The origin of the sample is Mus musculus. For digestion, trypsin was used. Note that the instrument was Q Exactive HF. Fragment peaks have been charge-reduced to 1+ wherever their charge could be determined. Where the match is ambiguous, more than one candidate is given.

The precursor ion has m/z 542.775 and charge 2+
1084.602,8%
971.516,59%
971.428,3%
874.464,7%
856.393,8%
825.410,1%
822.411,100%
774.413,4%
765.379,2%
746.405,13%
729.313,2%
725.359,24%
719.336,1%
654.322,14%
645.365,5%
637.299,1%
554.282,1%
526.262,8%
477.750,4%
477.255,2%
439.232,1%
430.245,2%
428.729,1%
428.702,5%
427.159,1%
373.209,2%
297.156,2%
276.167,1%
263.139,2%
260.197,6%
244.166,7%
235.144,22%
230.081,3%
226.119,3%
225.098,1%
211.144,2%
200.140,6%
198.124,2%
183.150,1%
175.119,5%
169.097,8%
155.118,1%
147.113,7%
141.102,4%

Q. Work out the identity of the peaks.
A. 175.119: y1 +R, 276.167: y2 +T, 439.232: y3 +Y, 526.262: y4 +S, 654.322: y5 +Q, 725.359: y6 +A, 822.411: y7 +P, 263.139: b2 +VY, 637.299: y5-NH3, 235.144: a2, 141.102: internal PA-CO, 169.097: internal PA, 297.156: internal PAQ

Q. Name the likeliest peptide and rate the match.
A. VYPAQSYTR
ID confidence: 99%